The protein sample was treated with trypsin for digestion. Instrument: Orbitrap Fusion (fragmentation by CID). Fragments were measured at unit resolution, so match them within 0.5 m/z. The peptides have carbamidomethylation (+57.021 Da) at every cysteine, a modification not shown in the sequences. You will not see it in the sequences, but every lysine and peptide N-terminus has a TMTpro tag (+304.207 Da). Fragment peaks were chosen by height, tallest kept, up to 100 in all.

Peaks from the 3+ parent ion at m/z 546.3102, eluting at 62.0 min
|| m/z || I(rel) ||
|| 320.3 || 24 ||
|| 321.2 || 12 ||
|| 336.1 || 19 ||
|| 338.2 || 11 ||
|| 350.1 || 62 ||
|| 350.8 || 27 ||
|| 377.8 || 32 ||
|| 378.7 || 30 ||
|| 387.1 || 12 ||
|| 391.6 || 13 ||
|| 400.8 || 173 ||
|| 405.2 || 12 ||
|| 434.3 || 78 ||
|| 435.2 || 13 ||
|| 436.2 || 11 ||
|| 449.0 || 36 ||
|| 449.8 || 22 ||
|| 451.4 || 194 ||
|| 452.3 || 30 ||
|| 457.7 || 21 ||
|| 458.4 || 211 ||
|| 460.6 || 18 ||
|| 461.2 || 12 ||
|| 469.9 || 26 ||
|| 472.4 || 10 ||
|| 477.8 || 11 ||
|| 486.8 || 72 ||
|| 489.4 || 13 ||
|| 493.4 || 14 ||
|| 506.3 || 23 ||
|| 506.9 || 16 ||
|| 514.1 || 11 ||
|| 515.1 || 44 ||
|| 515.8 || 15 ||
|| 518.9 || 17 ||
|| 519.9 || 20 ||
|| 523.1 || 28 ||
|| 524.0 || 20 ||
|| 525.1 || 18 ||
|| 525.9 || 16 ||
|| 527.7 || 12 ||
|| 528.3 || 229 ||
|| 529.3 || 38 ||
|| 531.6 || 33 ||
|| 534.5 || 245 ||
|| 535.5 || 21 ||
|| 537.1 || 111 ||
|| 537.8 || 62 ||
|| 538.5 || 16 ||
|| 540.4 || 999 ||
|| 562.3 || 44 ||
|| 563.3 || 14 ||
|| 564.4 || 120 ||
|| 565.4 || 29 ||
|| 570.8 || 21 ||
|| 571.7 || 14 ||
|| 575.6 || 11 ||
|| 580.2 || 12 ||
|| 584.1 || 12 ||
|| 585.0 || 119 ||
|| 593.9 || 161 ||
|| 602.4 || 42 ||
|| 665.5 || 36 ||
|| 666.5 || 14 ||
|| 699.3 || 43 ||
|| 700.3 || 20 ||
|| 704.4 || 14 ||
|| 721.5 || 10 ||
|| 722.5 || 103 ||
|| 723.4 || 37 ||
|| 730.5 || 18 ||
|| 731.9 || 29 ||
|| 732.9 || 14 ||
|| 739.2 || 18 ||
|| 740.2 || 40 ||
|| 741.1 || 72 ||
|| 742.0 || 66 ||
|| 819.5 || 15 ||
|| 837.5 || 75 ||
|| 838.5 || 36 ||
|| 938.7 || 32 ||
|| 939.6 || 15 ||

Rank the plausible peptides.
EQHTDGTLK
Conf.: 99%

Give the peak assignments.
350.1 = b(3)++; 400.8 = b(4)++; 451.4 = y(1); 452.3 = y(1) isotope; 458.4 = b(5)++; 469.9 = y(6)++; 486.8 = b(6)++; 528.3 = b(7)-H2O++; 537.1 = b(7)++; 540.4 = precursor-H2O+++; 562.3 = b(2); 563.3 = b(2) isotope; 564.4 = y(2); 565.4 = y(2) isotope; 585.0 = b(8)-H2O++; 593.9 = b(8)++; 602.4 = y(8)++; 665.5 = y(3); 666.5 = y(3) isotope; 699.3 = b(3); 700.3 = b(3) isotope; 722.5 = y(4); 723.4 = y(4) isotope; 837.5 = y(5); 838.5 = y(5) isotope; 938.7 = y(6); 939.6 = y(6) isotope

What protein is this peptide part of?
Rho guanine nucleotide exchange factor 12 (ARHGEF12, Q9NZN5), residues 1218 to 1226.

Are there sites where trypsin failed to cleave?
Missed cleavages: none.

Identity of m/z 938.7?
m/z 938.7 is due to y(6), that is, the last 6 residues (TDGTLK), charge 1+.